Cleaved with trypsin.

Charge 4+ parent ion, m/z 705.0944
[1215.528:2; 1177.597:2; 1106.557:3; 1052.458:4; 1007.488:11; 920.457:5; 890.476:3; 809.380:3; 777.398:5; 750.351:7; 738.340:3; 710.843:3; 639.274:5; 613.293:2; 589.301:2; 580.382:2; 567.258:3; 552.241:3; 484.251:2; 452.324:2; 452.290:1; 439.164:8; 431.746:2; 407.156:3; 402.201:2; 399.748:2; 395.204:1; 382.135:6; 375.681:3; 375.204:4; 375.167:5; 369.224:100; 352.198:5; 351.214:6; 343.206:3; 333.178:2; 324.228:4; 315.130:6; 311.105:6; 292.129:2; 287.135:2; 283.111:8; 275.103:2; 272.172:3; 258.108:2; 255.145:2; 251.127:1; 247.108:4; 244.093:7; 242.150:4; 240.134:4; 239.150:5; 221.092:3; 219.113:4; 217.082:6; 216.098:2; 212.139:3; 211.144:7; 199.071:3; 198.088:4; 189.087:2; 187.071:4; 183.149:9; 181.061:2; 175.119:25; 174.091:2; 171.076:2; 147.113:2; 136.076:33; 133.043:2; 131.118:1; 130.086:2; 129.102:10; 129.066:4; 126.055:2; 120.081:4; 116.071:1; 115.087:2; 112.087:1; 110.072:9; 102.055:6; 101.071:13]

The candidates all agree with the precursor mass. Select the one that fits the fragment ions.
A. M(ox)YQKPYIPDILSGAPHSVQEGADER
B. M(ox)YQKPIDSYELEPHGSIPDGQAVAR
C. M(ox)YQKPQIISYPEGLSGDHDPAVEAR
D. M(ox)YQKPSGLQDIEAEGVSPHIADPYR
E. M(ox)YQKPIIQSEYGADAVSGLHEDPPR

Which one? E, M(ox)YQKPIIQSEYGADAVSGLHEDPPR. Matched b and y ions: 4 for A, 5 for B, 5 for C, 4 for D and 18 for E.

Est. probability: 0.99
What each peak is: {"101.071": "immonium Q", "102.055": "immonium E", "110.072": "immonium H", "112.087": "immonium R-17", "129.066": "internal-GA", "136.076": "immonium Y", "175.119": "y1", "183.149": "internal-PI-28", "187.071": "internal-AD", "189.087": "internal-SE-28", "198.088": "internal-QS-18", "199.071": "internal-SE-18", "211.144": "internal-PI", "216.098": "internal-QS", "217.082": "internal-SE", "221.092": "internal-YG", "242.150": "internal-IQ", "244.093": "internal-GAD", "247.108": "b2-64", "255.145": "y2-17", "258.108": "internal-ADA", "272.172": "y2", "283.111": "a2", "292.129": "internal-YQ", "311.105": "b2", "315.130": "internal-GADA", "324.228": "internal-PII", "351.214": "y3-18", "352.198": "y3-17", "369.224": "y3", "375.167": "b3-64", "375.681": "y6(2+)", "382.135": "internal-HED", "395.204": "internal-SGLH", "407.156": "internal-YGAD", "439.164": "b3", "452.324": "internal-KPII", "484.251": "y4", "567.258": "b4", "589.301": "y11(2+)", "613.293": "y5", "710.843": "y14(2+)", "750.351": "y6", "777.398": "b6", "890.476": "b7", "920.457": "y8", "1007.488": "y9", "1106.557": "y10", "1177.597": "y11"}